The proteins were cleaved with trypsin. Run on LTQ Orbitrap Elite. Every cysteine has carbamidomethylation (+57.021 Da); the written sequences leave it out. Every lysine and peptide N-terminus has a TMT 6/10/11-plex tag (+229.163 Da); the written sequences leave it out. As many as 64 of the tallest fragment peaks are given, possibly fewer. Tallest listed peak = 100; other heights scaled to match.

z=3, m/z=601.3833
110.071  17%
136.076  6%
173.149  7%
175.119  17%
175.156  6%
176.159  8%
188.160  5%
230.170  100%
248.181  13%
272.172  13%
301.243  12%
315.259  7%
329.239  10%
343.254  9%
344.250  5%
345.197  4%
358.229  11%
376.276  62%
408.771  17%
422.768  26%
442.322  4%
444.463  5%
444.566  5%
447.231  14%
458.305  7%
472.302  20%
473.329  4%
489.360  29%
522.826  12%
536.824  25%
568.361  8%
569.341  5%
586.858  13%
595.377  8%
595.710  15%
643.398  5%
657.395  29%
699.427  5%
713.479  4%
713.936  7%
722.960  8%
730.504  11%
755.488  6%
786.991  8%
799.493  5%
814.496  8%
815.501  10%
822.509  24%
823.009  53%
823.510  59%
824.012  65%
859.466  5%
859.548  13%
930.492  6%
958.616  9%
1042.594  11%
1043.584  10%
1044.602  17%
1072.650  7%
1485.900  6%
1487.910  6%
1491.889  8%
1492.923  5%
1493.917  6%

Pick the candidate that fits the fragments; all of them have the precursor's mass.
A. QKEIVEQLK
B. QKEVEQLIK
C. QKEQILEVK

B. A count of matched b and y ions gives 8 for A, 13 for B and 6 for C.

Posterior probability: 99%
Assignments:
| m/z | ion |
|---|---|
| 376.276 | y1+ |
| 489.360 | y2+ |
| 730.504 | y4+ |
| 859.548 | y5+ |
| 958.616 | y6+ |
| 722.960 | y8++ |
| 358.229 | b1+ |
| 422.768 | b3++ |
| 472.302 | b4++ |
| 1072.650 | b5+ |
| 536.824 | b5++ |
| 657.395 | b7++ |
| 713.936 | b8++ |
| 713.479 | y4-NH3+ |
| 595.377 | p-H2O+++ |
| 595.710 | p-NH3+++ |
| 230.170 | intact tag |